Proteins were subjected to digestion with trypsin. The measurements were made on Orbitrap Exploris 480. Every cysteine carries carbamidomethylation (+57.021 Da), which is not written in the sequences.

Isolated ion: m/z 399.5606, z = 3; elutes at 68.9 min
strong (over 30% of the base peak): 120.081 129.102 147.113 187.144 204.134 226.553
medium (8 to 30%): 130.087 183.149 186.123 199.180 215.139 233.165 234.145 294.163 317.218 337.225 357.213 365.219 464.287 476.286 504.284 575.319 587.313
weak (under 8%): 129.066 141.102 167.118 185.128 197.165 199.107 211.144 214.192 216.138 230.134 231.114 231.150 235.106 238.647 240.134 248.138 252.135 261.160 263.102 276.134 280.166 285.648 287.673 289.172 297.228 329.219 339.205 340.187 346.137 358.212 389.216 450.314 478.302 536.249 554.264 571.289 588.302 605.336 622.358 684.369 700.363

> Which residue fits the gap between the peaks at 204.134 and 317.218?
The separation is 113.084, consistent with leucine or isoleucine (L/I) at residue mass 113.084.

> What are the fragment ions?
imm. F (120.081) | y1-H2O (129.102) | y1-NH3 (130.087) | y1 (147.113) | y2-H2O (186.123) | y2 (204.134) | a2 (214.192) | int(FI-CO) (233.165) | int(DF-CO) (235.106) | int(QF-CO) (248.138) | int(FI) (261.160) | int(DF) (263.102) | int(QF) (276.134) | b5-H2O^2+ (294.163) | y3 (317.218) | a3 (329.219) | b3-H2O (339.205) | b3-NH3 (340.187) | b3 (357.213) | int(QFI) (389.216) | y4 (464.287) | a4 (476.286) | b4 (504.284) | y5-NH3 (575.319) | b5-H2O (587.313) | b5-NH3 (588.302)

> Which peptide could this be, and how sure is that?
KIDFTQFIGK (prob. 0.99)

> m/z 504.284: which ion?
m/z 504.284 = b4; the first 4 residues (KIDF), charge 1+.

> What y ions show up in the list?
y1, y2, y3 and y4.

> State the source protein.
Glutamyl-tRNA(Gln) amidotransferase subunit A (gatA, H9UEJ7), residues 230 to 239.

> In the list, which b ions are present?
b3 and b4.